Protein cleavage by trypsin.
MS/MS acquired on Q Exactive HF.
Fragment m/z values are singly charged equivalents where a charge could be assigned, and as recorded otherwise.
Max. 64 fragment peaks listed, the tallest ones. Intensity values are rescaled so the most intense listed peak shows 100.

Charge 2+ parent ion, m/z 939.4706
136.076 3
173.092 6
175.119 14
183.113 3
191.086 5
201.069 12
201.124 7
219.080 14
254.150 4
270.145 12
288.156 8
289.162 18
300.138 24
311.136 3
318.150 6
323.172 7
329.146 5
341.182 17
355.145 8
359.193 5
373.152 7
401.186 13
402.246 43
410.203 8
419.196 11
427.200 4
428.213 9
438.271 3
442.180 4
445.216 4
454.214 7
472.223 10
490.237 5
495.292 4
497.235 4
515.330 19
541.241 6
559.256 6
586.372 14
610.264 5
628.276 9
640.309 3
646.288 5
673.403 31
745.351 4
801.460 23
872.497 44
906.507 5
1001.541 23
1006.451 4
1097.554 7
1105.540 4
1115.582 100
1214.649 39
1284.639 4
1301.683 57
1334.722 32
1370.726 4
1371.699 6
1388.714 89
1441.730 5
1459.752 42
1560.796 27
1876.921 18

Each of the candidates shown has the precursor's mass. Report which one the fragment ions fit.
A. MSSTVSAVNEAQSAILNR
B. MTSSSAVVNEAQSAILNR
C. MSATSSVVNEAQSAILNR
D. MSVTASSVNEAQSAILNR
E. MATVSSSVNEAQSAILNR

Option D.

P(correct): 99%
Explained peaks: 175.12 [y1], 289.16 [y2], 402.25 [y3], 515.33 [y4], 586.37 [y5], 673.40 [y6], 801.46 [y7], 872.50 [y8], 1001.54 [y9], 1115.58 [y10], 1214.65 [y11], 1301.68 [y12], 1388.71 [y13], 1459.75 [y14], 1560.80 [y15], 219.08 [b2], 318.15 [b3], 419.20 [b4], 490.24 [b5], 1006.45 [b10], 1371.70 [y13-NH3], 1441.73 [y14-H2O], 201.07 [b2-H2O], 300.14 [b3-H2O], 401.19 [b4-H2O], 472.22 [b5-H2O], 559.26 [b6-H2O], 646.29 [b7-H2O], 745.35 [b8-H2O], 191.09 [a2], 173.09 [int TA], 183.11 [int VT-H2O], 201.12 [int VT], 270.15 [int SVT-H2O], 288.16 [int SVT], 311.14 [int EAQ-H2O], 329.15 [int EAQ], 359.19 [int SVTA]